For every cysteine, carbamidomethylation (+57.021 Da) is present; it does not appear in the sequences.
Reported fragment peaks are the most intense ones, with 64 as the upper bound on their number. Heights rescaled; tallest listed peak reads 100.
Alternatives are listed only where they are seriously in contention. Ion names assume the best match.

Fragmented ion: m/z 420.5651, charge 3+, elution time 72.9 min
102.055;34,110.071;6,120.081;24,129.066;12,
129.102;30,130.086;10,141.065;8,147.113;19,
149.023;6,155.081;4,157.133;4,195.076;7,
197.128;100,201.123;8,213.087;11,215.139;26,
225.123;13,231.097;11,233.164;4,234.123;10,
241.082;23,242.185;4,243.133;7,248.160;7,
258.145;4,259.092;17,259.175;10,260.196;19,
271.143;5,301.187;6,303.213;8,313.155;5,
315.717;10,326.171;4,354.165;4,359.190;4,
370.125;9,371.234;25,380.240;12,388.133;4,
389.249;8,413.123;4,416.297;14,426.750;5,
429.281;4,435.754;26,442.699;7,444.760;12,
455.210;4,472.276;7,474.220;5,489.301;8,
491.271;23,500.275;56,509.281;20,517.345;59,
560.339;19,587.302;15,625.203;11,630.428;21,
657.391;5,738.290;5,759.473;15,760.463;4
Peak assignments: {"147.113": "y1", "303.213": "y2", "416.297": "y3", "517.345": "y4", "259.175": "y4(2+)", "630.428": "y5", "315.717": "y5(2+)", "759.473": "y6", "380.240": "y6(2+)", "444.760": "y7(2+)", "509.281": "y8(2+)", "243.133": "b2", "129.102": "y1-18", "130.086": "y1-17", "371.234": "y6-18(2+)", "435.754": "y7-18(2+)", "500.275": "y8-18(2+)", "225.123": "b2-18", "354.165": "b3-18", "102.055": "a1", "215.139": "a2", "231.097": "internal-EE-28", "241.082": "internal-EE-18", "259.092": "internal-EE", "370.125": "internal-EEE-18", "388.133": "internal-EEE"}
Interpretation: ELEEEITLRK
P(correct): 0.99
Elemental formula: C54H94N14O20
Error: -2.7 ppm
Bonds covered: 8 of 9
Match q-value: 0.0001
Organism: Homo sapiens
Precursor neutral mass: 1258.673 Da

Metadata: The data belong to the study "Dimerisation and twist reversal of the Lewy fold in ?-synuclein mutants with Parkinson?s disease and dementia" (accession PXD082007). Biological source: Homo sapiens. Conditions of this sample: material: brain; extract: sarkosyl-insoluble fraction; method: label-free LC-MS/MS, Q Exactive Plus. Protease: trypsin. Fragmentation was carried out by HCD.